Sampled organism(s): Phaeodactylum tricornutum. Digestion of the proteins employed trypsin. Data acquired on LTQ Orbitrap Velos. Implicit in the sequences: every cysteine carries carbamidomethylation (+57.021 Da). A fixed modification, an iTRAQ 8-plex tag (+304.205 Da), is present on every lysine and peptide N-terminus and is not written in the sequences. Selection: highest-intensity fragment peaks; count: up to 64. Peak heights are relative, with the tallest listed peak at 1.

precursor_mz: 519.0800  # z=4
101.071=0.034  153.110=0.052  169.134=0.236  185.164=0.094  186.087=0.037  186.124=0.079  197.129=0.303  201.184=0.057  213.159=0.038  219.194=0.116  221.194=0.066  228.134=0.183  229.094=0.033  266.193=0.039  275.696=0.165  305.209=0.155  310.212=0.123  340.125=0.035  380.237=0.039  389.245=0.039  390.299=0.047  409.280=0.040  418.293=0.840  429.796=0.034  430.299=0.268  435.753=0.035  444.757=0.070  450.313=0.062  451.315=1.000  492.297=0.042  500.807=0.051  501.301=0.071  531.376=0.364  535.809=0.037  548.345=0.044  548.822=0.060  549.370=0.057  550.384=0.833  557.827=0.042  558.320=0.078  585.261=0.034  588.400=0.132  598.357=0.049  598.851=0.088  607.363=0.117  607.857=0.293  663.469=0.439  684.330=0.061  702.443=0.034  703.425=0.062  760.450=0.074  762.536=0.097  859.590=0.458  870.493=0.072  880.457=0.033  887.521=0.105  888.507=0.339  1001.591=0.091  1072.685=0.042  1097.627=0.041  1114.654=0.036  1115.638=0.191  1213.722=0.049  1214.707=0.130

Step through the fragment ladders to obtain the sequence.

Precursor m/z 519.0800 at 4+ works out to 2072.291 Da neutral mass.

The y-ion series, read from the C-terminus, with a start of 19.018 (water plus a proton):
y1 451.315: +432.297 = K(+304.21)
y2 550.384: +99.069 = V
y3 663.469: +113.085 = L/I
y4 762.536: +99.067 = V
y5 859.590: +97.054 = P
y7 1072.685: +213.095 = tentatively N + V, order unknown
Step from the last y ion to MH+: 1000.61 = an unassigned stretch

With a proton (1.007) as the starting point, the b ladder from the N-terminus reads:
b1 418.293: +417.286 = L/I with the terminal +304.21
b2 531.376: +113.083 = L/I
b3 588.400: +57.024 = G
b4 703.425: +115.025 = a mass that would fit D
b5 760.450: +57.025 = G
b6 888.507: +128.057 = Q
b7 1001.591: +113.084 = L/I
b8 1115.638: +114.047 = N
b9 1214.707: +99.069 = V

Combined: LLG{115.025}GQLNVPVLVK. These steps give only the mass of each gap. Mass does not tell L from I, so L stands for either.

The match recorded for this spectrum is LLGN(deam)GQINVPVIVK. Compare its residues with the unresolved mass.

The gap of 115.025 is N(deam), calculated 115.027.
Its calculated mass is 2072.282 Da, and the precursor gives 2072.291.

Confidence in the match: 90%
Could also be: LLGNGQ(deam)INVPVIVK (confidence 5%)
Matched peaks under the best match: y1 = 451.315, y2 = 550.384, y2++ = 275.696, y3 = 663.469, y4 = 762.536, y5 = 859.590, y5++ = 430.299, y7 = 1072.685, b1 = 418.293, b2 = 531.376, b3 = 588.400, b4 = 703.425, b5 = 760.450, b6 = 888.507, b7 = 1001.591, b8 = 1115.638, b9 = 1214.707, b6-H2O = 870.493, b8-H2O = 1097.627, a1 = 390.299, internal VP-CO = 169.134, internal VI-CO = 185.164, internal GQ = 186.087, internal VP = 197.129, internal VI = 213.159, internal IN = 228.134, internal PVI = 310.212, internal VPVI = 409.280, imm Q = 101.071, cleaved tag = 305.209